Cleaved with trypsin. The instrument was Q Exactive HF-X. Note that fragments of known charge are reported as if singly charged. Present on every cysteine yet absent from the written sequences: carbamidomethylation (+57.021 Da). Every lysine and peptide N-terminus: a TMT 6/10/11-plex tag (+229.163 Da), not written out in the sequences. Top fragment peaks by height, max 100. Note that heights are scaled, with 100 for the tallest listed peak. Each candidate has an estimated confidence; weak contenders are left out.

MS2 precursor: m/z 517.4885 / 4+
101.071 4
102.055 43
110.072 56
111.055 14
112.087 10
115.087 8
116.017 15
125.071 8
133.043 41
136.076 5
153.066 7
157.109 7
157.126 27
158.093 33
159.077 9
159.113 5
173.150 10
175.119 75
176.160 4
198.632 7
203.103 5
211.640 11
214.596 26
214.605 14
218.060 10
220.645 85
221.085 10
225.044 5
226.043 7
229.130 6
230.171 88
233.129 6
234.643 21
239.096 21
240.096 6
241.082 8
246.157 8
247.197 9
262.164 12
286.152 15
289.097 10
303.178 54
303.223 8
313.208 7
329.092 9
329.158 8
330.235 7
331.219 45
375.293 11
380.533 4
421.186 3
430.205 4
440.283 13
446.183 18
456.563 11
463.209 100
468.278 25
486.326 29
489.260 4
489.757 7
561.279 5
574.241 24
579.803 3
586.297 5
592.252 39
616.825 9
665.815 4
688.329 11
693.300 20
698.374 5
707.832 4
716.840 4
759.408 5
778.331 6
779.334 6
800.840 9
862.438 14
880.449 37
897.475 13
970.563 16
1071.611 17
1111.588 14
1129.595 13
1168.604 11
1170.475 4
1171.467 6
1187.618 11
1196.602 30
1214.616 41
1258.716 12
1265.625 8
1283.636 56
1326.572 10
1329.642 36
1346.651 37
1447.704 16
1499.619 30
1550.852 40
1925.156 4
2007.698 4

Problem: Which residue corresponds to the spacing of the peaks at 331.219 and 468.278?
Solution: That is a gap of 137.059, so it matches histidine (H) (residue mass 137.059).

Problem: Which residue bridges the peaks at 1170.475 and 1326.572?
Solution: They sit 156.097 apart, and that matches arginine (R) (residue mass 156.101).

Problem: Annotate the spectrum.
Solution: 102.055 imm. E | 110.072 imm. H | 112.087 imm. R-NH3 | 133.043 imm. C(cam) | 136.076 imm. Y | 157.109 y1-H2O+ | 158.093 y1-NH3+ | 175.119 y1+ | 229.130 y2-NH3+ | 230.171 cleaved tag | 234.643 b2++ | 246.157 y2+ | 286.152 y3-NH3+ | 289.097 internal CGA | 303.178 y3+ | 303.223 a1+ | 329.158 internal GDR | 331.219 b1+ | 430.205 internal TGDR | 440.283 a2+ | 446.183 y4-NH3+ | 463.209 y4+ | 468.278 b2+ | 489.260 b7-NH3++ | 574.241 y5-H2O+ | 592.252 y5+ | 693.300 y6+ | 880.449 b6-NH3+ | 897.475 b6+ | 1170.475 y10+ | 1196.602 b9-H2O+ | 1214.616 b9+ | 1326.572 y11+

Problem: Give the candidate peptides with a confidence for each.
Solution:
1. THTGDRPYGCTECGAR - 99%

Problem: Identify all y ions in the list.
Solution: y1, y2, y3, y4, y5, y6, y10 and y11.

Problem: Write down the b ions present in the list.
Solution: b1, b2, b6 and b9.

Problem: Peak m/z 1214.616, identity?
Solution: m/z 1214.616 is identified as b9+, representing the first 9 residues (THTGDRPYG), charge 1+.

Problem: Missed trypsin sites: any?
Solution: No, none.